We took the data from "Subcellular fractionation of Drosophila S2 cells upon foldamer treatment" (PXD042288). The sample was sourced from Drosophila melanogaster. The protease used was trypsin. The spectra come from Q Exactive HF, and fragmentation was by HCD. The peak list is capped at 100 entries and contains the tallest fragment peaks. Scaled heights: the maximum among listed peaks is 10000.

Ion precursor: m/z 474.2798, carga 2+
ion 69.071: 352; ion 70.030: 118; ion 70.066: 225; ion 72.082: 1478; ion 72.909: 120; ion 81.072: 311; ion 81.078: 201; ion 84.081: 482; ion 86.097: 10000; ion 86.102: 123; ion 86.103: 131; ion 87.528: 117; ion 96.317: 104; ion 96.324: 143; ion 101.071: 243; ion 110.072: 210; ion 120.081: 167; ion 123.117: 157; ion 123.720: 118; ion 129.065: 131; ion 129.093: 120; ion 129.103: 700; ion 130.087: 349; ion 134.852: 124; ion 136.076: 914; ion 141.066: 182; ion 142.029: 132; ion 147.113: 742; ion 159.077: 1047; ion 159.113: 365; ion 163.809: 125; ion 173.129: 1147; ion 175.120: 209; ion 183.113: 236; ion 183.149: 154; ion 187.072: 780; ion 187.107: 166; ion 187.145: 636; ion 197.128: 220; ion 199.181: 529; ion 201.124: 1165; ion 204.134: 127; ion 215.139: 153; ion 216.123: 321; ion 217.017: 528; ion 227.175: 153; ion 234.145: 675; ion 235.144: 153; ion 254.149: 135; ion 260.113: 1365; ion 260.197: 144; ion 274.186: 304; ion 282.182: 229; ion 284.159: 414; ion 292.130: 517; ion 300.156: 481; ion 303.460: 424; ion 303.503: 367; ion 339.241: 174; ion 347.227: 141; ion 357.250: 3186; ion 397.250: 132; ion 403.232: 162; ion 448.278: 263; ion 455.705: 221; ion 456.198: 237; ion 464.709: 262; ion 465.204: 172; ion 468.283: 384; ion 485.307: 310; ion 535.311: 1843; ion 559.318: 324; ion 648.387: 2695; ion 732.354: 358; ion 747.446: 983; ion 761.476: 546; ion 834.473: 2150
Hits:
#1 ISVYQPLK 0.99
Formula: C45H74N10O12; Calculated mass: 946.5488 Da; Explained intensity: 57%; Protein match: 26S proteasome non-ATPase regulatory subunit 5 (CG12096, Q9VYG1); Precursor neutral mass: 946.545 Da; Order not shown by the fragments: V3-Y4
Assigned peaks: P immonium (70.066); V immonium (72.082); K-NH3 immonium (84.081); L/I immonium (86.097); Q immonium (101.071); y1-H2O (129.103); y1-NH3 (130.087); Y immonium (136.076); y1 (147.113); SV-CO internal (159.113); a2 (173.129); b2-H2O (183.113); SV internal (187.107); b2 (201.124); y2 (260.197); b3-H2O (282.182); YQ internal (292.130); y3-H2O (339.241); y3 (357.250); y4-NH3 (468.283); y4 (485.307); y6 (747.446); y7 (834.473)